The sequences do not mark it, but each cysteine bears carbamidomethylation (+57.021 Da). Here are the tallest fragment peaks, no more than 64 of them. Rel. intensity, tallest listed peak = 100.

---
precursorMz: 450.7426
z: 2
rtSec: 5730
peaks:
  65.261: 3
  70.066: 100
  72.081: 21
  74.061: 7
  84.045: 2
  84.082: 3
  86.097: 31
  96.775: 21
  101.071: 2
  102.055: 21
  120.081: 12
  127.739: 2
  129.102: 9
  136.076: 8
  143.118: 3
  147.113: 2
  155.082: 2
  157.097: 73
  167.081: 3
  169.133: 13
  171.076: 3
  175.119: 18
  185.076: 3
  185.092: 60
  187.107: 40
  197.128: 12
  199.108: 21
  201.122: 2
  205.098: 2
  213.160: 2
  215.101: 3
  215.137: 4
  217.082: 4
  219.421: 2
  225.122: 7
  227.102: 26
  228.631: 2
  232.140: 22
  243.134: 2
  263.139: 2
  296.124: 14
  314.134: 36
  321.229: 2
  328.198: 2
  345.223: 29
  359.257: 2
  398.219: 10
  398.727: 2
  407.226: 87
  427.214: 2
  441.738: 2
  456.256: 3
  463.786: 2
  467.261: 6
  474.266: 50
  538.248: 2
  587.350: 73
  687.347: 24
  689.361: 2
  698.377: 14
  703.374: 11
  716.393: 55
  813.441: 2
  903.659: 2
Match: SPELEIGR
Confidence in the match: 99%
Mods: none
Molecular formula: C38H65N11O14
Calculated monoisotopic mass: 899.4712 Da
Bonds covered: 7 of 7
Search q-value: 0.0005
Precursor neutral mass: 899.471 Da
Order not fixed by the main ion series: none
Peak assignments: Imm-P 70.066, y7++ 407.226, a2 157.097, y5 587.350, b2 185.092, y6 716.393, y4 474.266, b3 314.134, Imm-L/I 86.097, y3 345.223, int PE 227.102, y2 232.140, int PE-CO 199.108, Imm-E 102.055, y1 175.119, y6-H2O 698.377, b3-H2O 296.124, y7-H2O++ 398.219, int EL-H2O 225.122, int EL-CO 215.137, y4-H2O 456.256, b2-H2O 167.081, p-H2O++ 441.738, b4 427.214, y3-NH3 328.198, y7 813.441, int EL 243.134, Imm-E-H2O 84.045, y4-H2O++ 228.631, b5-H2O 538.248

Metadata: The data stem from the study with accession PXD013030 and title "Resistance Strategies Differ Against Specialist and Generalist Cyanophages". Proteins were subjected to digestion with trypsin. Instrument: Q Exactive; fragmentation: HCD.